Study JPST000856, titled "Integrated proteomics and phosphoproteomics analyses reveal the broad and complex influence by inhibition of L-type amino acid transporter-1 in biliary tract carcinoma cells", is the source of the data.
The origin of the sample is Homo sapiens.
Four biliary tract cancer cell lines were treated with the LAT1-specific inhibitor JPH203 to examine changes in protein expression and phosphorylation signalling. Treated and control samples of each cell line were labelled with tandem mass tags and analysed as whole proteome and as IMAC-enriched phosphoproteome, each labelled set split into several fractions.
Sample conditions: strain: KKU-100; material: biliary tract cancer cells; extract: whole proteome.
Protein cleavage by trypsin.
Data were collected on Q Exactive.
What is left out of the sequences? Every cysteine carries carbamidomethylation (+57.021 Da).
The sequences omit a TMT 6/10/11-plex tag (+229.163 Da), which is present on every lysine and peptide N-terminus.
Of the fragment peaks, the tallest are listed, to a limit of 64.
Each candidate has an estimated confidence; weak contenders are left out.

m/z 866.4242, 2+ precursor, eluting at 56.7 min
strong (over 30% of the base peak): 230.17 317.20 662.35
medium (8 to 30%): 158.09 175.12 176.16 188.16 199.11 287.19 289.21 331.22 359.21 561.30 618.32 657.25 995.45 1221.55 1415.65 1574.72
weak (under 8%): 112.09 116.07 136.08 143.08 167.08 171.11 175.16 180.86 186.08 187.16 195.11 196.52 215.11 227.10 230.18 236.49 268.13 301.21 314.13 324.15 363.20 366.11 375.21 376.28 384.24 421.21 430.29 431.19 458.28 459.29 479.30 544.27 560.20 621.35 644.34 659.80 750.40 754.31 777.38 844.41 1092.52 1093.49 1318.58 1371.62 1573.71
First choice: SPPPESMDTPTSTR - very strong
Modified residues: only the fixed ones
Elemental formula: C69[13C]4H119N18[15N]O27S
Calculated monoisotopic mass: 1730.8348 Da
Matched intensity: 55%
Bond coverage: 9 of 13
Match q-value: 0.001
Protein: Proliferation marker protein Ki-67 (MKI67, P46013)
Position in protein: 2105-2118
Observed mass: 1730.834 Da
Assignments:
- 175.12: y1
- 363.20: y3
- 561.30: y5
- 662.35: y6
- 777.38: y7
- 995.45: y9
- 1221.55: y11
- 1318.58: y12
- 659.80: y12(2+)
- 1415.65: y13
- 317.20: b1
- 158.09: y1-17
- 544.27: y5-17
- 644.34: y6-18
- 289.21: a1
- 314.13: internal PES
- 324.15: internal PPE
- 421.21: internal PPPE
- 560.20: internal PESMD
- 657.25: internal PPESMD
- 112.09: R-17 immonium
- 230.17: whole tag